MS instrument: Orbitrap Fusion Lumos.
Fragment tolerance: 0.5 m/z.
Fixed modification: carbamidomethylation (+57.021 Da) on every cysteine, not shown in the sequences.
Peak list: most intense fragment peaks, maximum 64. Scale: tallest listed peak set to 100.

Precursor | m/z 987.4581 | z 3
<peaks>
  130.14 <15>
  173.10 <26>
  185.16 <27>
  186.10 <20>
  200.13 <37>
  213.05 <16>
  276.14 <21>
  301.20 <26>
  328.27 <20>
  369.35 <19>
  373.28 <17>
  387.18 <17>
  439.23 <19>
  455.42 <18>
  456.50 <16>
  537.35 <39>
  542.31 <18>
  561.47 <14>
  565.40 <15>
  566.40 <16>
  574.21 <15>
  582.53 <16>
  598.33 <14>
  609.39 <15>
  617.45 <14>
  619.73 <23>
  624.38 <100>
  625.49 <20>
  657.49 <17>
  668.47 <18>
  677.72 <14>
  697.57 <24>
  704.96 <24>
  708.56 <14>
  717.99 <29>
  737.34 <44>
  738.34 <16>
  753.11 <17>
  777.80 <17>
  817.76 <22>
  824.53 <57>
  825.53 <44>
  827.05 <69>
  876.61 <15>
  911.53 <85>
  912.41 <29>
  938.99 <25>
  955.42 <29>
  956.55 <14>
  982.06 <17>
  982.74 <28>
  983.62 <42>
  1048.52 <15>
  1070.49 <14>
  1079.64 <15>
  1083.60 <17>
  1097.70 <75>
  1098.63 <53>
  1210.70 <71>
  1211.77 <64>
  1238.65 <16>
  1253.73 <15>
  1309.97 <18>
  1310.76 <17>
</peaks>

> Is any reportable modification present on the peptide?
Yes, modified as follows: phosphorylation on S3.

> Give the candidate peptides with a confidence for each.
VLS[+79.9663]GQDDEEQGLTAQVLDASSLSFNTR (confidence 95%)

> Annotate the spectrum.
185.16 (a2), 276.14 (y2), 369.35 (y6²⁺), 373.28 (y3-NH3), 537.35 (y4), 565.40 (b5), 624.38 (y5), 625.49 (y5 iso1), 717.99 (b13-H2O²⁺), 737.34 (y6), 738.34 (y6 iso1), 824.53 (y7), 911.53 (y8), 912.41 (y8 iso1), 1083.60 (y20²⁺ or b10-H3PO4), 1097.70 (y10), 1098.63 (y10 iso1), 1210.70 (y11), 1211.77 (y11 iso1), 1238.65 (b11), 1253.73 (b12-H3PO4 or y23-H2O²⁺)

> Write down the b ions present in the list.
b5 and b11.

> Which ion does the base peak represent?
The peak at m/z 624.38 is y5: the last 5 residues (SFNTR), charge 1+.

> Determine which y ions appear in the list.
y2, y4, y5, y6, y7, y8, y10 and y11.

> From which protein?
Vesicle transport protein SFT2A (SFT2D1, Q8WV19), residues 7 to 33.